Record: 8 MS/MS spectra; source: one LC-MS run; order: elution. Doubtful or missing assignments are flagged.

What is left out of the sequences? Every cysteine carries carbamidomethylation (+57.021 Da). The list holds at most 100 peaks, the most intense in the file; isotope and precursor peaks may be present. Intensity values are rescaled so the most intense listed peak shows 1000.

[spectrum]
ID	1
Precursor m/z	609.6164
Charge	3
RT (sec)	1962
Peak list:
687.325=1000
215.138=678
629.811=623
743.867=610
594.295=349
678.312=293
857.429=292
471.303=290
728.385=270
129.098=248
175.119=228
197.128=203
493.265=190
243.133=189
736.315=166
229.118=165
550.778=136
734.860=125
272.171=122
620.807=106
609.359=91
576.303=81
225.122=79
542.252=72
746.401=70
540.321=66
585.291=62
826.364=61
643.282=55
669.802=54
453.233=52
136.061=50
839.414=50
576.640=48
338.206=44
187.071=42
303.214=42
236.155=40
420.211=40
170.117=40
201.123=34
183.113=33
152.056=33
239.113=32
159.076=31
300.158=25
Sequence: EIIDASDKEGMS[Phospho]PAKR (0.99)
Calculated monoisotopic mass: 1825.8281 Da; Precursor mass error: -0.4 ppm; Bonds covered: 8 of 15; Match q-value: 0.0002; Observed mass: 1825.827 Da
Matched peaks:
175.12  y1 +R
303.21  y2 +K
471.30  y4 +PA
236.16  y4²⁺
826.36  y7 +GMS[Phospho]
542.25  y9²⁺ +KE
643.28  y11²⁺ +SD
736.32  y13²⁺ +DA
243.13  b2 +EI
540.32  y5-H3PO4
728.39  y7-H3PO4
857.43  y8-H3PO4
493.27  y9-H3PO4²⁺
550.78  y10-H3PO4²⁺
594.30  y11-H3PO4²⁺
629.81  y12-H3PO4²⁺
669.80  y12-H2O²⁺
687.33  y13-H3PO4²⁺
743.87  y14-H3PO4²⁺
225.12  b2-H2O
338.21  b3-H2O
453.23  b4-H2O
678.31  b13-H3PO4²⁺
215.14  a2
159.08  internal AS
187.07  internal DA
201.12  internal ID-CO
229.12  internal ID

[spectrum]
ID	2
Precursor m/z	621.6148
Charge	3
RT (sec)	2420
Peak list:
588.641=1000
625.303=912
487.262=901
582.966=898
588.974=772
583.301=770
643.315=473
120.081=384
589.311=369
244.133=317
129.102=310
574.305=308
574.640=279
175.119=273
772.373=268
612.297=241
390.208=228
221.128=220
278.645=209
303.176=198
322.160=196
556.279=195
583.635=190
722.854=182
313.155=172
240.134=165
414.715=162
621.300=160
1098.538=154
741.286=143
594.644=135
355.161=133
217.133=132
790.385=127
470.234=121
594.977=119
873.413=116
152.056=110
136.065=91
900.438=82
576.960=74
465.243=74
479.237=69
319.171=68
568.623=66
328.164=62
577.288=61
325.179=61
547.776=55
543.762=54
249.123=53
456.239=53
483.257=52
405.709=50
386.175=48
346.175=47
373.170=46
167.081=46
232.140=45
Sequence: EKDKEPFTFSS[Phospho]PASGR (0.99)
Calculated monoisotopic mass: 1861.8248 Da; Precursor mass error: -1.2 ppm; Bonds covered: 7 of 15; Observed mass: 1861.823 Da
Matched peaks:
175.12  y1 +R
232.14  y2 +G
319.17  y3 +S
390.21  y4 +A
487.26  y5 +P
244.13  y5²⁺
741.29  y7 +SS[Phospho]
373.17  b3 +EKD
470.23  y5-NH3
556.28  y6-H3PO4
278.65  y6-H3PO4²⁺
643.32  y7-H3PO4
322.16  y7-H3PO4²⁺
790.39  y8-H3PO4
240.13  b2-H2O
355.16  b3-H2O
483.26  b4-H2O
612.30  b5-H2O
479.24  b8-H2O²⁺
221.13  internal FT-CO
249.12  internal FT
328.16  internal PFT-H2O
346.18  internal PFT
120.08  Imm-F

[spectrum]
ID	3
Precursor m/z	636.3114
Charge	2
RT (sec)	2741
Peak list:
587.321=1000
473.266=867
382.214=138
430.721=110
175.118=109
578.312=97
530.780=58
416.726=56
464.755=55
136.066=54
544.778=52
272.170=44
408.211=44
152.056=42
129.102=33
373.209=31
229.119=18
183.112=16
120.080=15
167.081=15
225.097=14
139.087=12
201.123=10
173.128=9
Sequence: no peptide assigned
Observed mass: 1270.608 Da

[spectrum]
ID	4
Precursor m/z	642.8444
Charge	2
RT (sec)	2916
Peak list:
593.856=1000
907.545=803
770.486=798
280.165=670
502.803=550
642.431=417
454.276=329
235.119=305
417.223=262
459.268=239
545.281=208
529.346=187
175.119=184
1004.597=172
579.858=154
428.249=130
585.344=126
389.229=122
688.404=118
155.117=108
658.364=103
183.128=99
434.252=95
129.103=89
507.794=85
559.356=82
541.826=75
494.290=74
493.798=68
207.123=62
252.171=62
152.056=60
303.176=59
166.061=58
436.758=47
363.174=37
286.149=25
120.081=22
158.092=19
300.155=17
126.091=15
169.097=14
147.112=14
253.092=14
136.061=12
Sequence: S[Phospho]LPHQLLLQR (0.99)
Calculated monoisotopic mass: 1283.6751 Da; Precursor mass error: -0.7 ppm; Bonds covered: 6 of 9; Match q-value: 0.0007; Observed mass: 1283.674 Da
Matched peaks:
175.12  y1 +R
303.18  y2 +Q
529.35  y4 +LL
770.49  y6 +QL
907.55  y7 +H
454.28  y7²⁺
1004.60  y8 +P
502.80  y8²⁺
158.09  y1-NH3
286.15  y2-NH3
494.29  y8-NH3²⁺
280.17  b3-H3PO4
417.22  b4-H3PO4
545.28  b5-H3PO4
658.36  b6-H3PO4
253.09  a2
593.86  prec-H3PO4²⁺
207.12  internal PH-CO
235.12  internal PH
363.17  internal PHQ

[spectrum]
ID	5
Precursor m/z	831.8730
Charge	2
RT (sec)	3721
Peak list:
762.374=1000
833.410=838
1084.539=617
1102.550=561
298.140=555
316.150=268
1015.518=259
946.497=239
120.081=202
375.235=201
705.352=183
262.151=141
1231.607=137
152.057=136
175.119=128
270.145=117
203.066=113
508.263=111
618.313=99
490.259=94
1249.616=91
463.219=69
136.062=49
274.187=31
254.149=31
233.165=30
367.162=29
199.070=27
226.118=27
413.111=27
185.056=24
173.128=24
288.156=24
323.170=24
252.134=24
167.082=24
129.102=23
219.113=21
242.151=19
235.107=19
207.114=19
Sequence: DSLFSS[Phospho]LAGSQDLSR (0.99)
Calculated monoisotopic mass: 1661.7298 Da; Precursor mass error: +1.0 ppm; Bonds covered: 10 of 14; Observed mass: 1661.731 Da
Matched peaks:
175.12  y1 +R
262.15  y2 +S
375.24  y3 +L
490.26  y4 +D
705.35  y6 +SQ
762.37  y7 +G
946.50  y9 +LA
203.07  b2 +DS
316.15  b3 +L
463.22  b4 +F
1015.52  y10-H3PO4
508.26  y10-H3PO4²⁺
1102.55  y11-H3PO4
1249.62  y12-H3PO4
185.06  b2-H2O
298.14  b3-H2O
288.16  a3
207.11  internal FS-CO
235.11  internal FS
242.15  internal LAG
120.08  Imm-F

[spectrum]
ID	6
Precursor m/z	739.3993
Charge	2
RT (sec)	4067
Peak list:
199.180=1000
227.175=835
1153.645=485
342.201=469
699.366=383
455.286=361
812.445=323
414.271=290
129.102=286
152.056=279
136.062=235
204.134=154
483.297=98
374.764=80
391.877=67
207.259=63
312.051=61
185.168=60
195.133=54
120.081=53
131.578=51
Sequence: no reliable match
Observed mass: 1476.784 Da

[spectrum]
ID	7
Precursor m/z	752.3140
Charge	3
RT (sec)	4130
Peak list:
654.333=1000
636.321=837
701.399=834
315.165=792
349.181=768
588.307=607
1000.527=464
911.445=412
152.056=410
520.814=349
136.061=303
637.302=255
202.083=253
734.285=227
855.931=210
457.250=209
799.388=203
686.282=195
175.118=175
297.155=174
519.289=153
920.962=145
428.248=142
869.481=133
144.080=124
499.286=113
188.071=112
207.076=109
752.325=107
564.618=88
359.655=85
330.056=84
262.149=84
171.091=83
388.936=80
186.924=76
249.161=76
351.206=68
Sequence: NSLLAGGDDDTMS[Phospho]VIS[Phospho]GISSR (0.75); alternatively NSLLAGGDDDT[Phospho]MSVIS[Phospho]GISSR (0.25)
The doubt is over which residue is modified.
Observed mass: 2253.920 Da
Matched peaks, assuming the first:
175.12  y1 +R
262.15  y2 +S
349.18  y3 +S
519.29  y5 +GI
686.28  y6 +S[Phospho]
202.08  b2 +NS
315.17  b3 +L
428.25  b4 +L
499.29  b5 +A
588.31  y6-H3PO4
701.40  y7-H3PO4
297.16  b3-H2O

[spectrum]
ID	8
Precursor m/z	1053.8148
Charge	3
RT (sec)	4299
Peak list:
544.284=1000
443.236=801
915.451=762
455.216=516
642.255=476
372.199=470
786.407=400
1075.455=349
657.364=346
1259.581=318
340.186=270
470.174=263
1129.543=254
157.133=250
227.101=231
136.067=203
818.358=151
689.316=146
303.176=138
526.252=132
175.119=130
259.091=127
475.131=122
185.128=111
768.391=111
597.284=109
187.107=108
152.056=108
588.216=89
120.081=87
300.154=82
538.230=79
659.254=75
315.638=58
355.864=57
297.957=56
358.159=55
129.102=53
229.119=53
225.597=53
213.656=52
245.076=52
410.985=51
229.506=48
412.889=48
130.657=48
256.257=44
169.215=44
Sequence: unassigned
Observed mass: 3158.423 Da

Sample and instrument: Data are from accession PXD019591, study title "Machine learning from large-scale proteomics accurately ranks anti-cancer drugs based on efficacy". Organism: Homo sapiens. Sample conditions: material: cancer cell line. The proteins underwent trypsin digestion. MS instrument: Q Exactive Plus.